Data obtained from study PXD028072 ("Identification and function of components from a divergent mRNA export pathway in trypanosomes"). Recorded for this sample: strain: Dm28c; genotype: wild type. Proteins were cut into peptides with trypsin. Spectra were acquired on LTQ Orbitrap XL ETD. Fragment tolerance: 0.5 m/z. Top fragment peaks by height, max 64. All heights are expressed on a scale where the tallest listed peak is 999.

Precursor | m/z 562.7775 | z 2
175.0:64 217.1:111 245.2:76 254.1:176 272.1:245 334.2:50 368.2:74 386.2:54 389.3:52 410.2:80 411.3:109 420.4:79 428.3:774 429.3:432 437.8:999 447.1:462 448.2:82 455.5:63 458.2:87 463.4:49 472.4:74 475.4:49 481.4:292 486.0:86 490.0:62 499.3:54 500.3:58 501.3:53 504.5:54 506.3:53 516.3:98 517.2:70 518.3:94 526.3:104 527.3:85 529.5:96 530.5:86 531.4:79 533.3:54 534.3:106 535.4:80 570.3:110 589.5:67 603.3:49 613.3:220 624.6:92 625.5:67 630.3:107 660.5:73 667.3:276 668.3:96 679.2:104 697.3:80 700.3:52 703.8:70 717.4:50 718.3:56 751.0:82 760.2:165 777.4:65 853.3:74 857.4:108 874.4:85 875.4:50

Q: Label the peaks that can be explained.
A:
y(1)+: 175.0
y(2)-H2O+: 254.1
y(2)+: 272.1
y(6)++: 389.3
y(3)-H2O+: 410.2
y(3)-NH3+: 411.3
y(3)+: 428.3
y(7)++: 437.8
y(8)++: 481.4
y(4)-NH3+: 526.3
y(5)-NH3+: 613.3
y(5)+: 630.3
b(6)-H2O+: 679.2
b(6)+: 697.3
y(6)+: 777.4
b(7)+: 853.3
y(7)-NH3+: 857.4
y(7)+: 874.4
y(7)+ iso1: 875.4

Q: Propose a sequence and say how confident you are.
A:
  YSPFSDRPR	near certain

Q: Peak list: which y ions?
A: y1, y2, y3, y5, y6, y7 and y8.

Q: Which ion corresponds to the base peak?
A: m/z 437.8 is assigned as y(7)++, that is, the last 7 residues (PFSDRPR), charge 2+.

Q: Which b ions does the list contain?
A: b6 and b7.

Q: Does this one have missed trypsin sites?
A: No site was missed.